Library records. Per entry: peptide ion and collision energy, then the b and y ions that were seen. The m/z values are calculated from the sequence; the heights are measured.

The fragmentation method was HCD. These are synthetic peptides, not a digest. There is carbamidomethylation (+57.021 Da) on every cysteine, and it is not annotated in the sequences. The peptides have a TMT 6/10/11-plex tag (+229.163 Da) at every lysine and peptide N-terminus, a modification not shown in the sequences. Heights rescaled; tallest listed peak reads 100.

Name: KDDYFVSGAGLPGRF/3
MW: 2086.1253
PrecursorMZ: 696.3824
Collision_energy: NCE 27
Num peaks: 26
166.086 2 y(1)
294.218 3 b(1)++
351.731 27 b(2)++
409.245 100 b(3)++
476.262 17 y(4)
490.776 17 b(4)++
564.310 50 b(5)++
589.346 2 y(5)
613.845 57 b(6)++
646.367 13 y(6)
657.361 25 b(7)++
685.871 15 b(8)++
717.404 6 y(7)
721.390 18 b(9)++
749.901 28 b(10)++
774.426 17 y(8)
806.443 17 b(11)++
817.482 2 b(3)
861.458 34 y(9)
960.526 11 y(10)
961.530 6 b(14)++
1107.595 4 y(11)
1127.614 2 b(5)
1226.682 1 b(6)
1270.658 14 y(12)
1385.685 3 y(13)

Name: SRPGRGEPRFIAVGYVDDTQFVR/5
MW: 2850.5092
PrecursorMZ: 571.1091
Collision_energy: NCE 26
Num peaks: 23
175.119 13 y(1)
274.187 8 y(2)
275.161 1 y(4)++
323.852 2 b(7)+++
325.685 3 y(5)++
392.243 1 b(5)++
421.256 29 y(3)
485.275 8 b(7)++
518.634 5 b(12)+++
549.314 24 y(4)
551.656 8 b(13)+++
570.664 98 b(14)+++
625.018 100 b(15)+++
650.362 13 y(5)
658.041 15 b(16)+++
696.383 19 b(17)+++
734.725 17 b(18)+++
765.389 9 y(6)
768.408 2 b(19)+++
855.492 4 b(14)++
880.416 16 y(7)
937.023 2 b(15)++
979.484 2 y(8)

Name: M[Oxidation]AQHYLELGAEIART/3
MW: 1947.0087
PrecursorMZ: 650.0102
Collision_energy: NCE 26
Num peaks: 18
357.184 47 b(4)++
438.715 71 b(5)++
460.288 6 y(4)
495.257 53 b(6)++
559.779 100 b(7)++
576.301 6 b(3)
589.330 18 y(5)
616.321 53 b(8)++
644.831 24 b(9)++
660.367 18 y(6)
680.350 12 b(10)++
713.360 18 b(4)
717.389 71 y(7)
744.871 6 b(11)++
830.473 29 y(8)
959.516 35 y(9)
1072.600 29 y(10)
1235.663 6 y(11)

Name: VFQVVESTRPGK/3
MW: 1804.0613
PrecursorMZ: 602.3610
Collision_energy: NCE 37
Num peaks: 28
265.679 15 y(3)++
329.239 44 b(1)
343.729 2 y(4)++
376.276 42 y(1)
394.253 3 y(5)++
433.297 13 y(2)
437.769 44 y(6)++
476.307 15 b(2)
502.290 5 y(7)++
530.350 100 y(3)
551.825 6 y(8)++
601.359 6 y(9)++
604.366 40 b(3)
638.367 19 b(9)++
665.388 13 y(10)++
686.451 2 y(4)
703.434 44 b(4)
738.922 48 y(11)++
802.502 21 b(5)
874.531 6 y(6)
931.545 19 b(6)
1003.573 8 y(7)
1018.577 5 b(7)
1102.642 15 y(8)
1201.710 6 y(9)
1275.726 3 b(9)
1329.769 3 y(10)
1476.837 3 y(11)

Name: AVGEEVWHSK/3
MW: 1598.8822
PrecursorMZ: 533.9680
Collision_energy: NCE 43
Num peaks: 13
300.687 19 y(3)++
301.207 17 b(1)
376.276 28 y(1)
393.727 1 y(4)++
400.276 17 b(2)
457.297 15 b(3)
463.308 100 y(2)
586.340 51 b(4)
600.367 33 y(3)
715.382 94 b(5)
786.446 18 y(4)
814.451 28 b(6)
1000.530 3 b(7)

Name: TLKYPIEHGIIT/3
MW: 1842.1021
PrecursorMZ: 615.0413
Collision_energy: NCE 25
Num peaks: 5
233.150 33 y(2)
652.405 100 b(7)++
720.934 67 b(8)++
749.445 33 b(9)++
805.987 67 b(10)++

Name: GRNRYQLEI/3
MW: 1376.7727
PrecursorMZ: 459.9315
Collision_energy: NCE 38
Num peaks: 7
132.102 59 y(1)
222.150 15 b(2)++
357.222 17 b(4)++
438.754 100 b(5)++
502.783 51 b(6)++
559.325 22 b(7)++
623.846 20 b(8)++

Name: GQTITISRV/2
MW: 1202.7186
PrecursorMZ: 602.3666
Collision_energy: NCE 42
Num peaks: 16
118.086 4 y(1)
274.187 11 y(2)
287.192 32 b(1)
361.219 14 y(3)
415.250 40 b(2)
474.303 7 y(4)
516.298 100 b(3)
543.827 42 b(8)++
575.351 16 y(5)
629.382 69 b(4)
688.435 11 y(6)
730.430 88 b(5)
789.483 12 y(7)
843.514 16 b(6)
917.541 8 y(8)
930.546 18 b(7)

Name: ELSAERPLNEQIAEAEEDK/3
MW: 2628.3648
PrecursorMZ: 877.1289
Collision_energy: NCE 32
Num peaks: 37
359.213 33 b(1)
376.276 100 y(1)
458.258 12 b(6)++
472.297 13 b(2)
491.303 23 y(2)
559.329 10 b(3)
620.345 24 y(3)
630.366 12 b(4)
684.870 19 b(10)++
748.899 39 b(11)++
749.388 44 y(4)
759.409 24 b(5)
805.441 22 b(12)++
820.425 35 y(5)
840.960 26 b(13)++
905.481 29 b(14)++
915.510 6 b(6)
935.989 10 y(14)++
940.999 12 b(15)++
949.468 20 y(6)
1005.521 14 b(16)++
1020.505 37 y(7)
1036.029 4 y(16)++
1070.042 10 b(17)++
1079.545 11 y(17)++
1125.646 2 b(8)
1127.555 28 b(18)++
1133.589 13 y(8)
1136.087 14 y(18)++
1261.647 8 y(9)
1368.732 5 b(10)
1390.690 3 y(10)
1496.791 6 b(11)
1609.875 2 b(12)
1680.912 3 b(13)
1714.870 7 y(13)
1809.954 4 b(14)